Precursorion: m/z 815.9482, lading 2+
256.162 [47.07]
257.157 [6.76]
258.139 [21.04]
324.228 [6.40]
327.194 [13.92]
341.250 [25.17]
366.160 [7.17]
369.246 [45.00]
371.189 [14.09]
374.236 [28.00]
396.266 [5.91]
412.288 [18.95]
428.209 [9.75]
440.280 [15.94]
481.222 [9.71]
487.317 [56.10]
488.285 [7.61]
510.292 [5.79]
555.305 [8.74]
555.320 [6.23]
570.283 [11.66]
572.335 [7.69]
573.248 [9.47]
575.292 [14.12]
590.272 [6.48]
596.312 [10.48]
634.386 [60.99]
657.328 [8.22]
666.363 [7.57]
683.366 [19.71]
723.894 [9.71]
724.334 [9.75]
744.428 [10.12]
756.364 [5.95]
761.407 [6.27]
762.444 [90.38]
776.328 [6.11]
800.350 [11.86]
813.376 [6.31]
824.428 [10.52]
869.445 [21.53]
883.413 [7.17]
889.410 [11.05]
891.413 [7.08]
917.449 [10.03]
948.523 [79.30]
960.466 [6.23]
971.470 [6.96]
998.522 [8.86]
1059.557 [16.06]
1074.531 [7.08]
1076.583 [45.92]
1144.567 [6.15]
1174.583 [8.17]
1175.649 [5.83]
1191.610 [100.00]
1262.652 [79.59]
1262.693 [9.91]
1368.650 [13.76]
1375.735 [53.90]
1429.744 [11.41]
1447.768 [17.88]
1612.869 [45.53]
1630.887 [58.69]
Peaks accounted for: 1191.61: y9 | 762.44: y6 | 1262.65: y10 | 948.52: y7 | 634.39: y5 | 1630.89: parent | 487.32: y4 | 1375.74: y11 | 256.16: b3 | 1076.58: y8 | 369.25: b4 | 374.24: y3 | 341.25: a4 | 869.45: b8 | 258.14: y2-NH3 | 683.37: b7 | 412.29: a5 | 1059.56: y8-NH3 | 440.28: b5 | 575.29: WQFL internal | 371.19: ALAD internal | 1429.74: y12-NH3 | 596.31: y9 2+ | 428.21: LADQ internal | 723.89: y12 2+ | 1174.58: y9-NH3 | 488.29: QFLV internal | 257.16: y2-H2O | 555.32: b6 | 1144.57: b10
Proposed sequence: LAALADQWQFLVQK (very strong, 99%)
Modifications: none | Chemical formula: C77H119N19O20 | Calculated mass: 1629.8879 Da | Bond coverage: 10 of 13 | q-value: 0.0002 | Protein: Spectrin alpha chain, non-erythrocytic 1 (Sptan1, P16546) | Location: 1633-1646 | Taxon: Mus musculus | Neutral mass: 1629.882 Da | Residues the ladder does not order: L1-A2, V12-K14

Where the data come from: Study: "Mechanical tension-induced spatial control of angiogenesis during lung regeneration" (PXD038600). Sample source (organism): Mus musculus. The sample: strain: C57BL/6; material: lung; extract: extracellular matrix. The proteins had been digested by trypsin. The instrument was Q Exactive HF.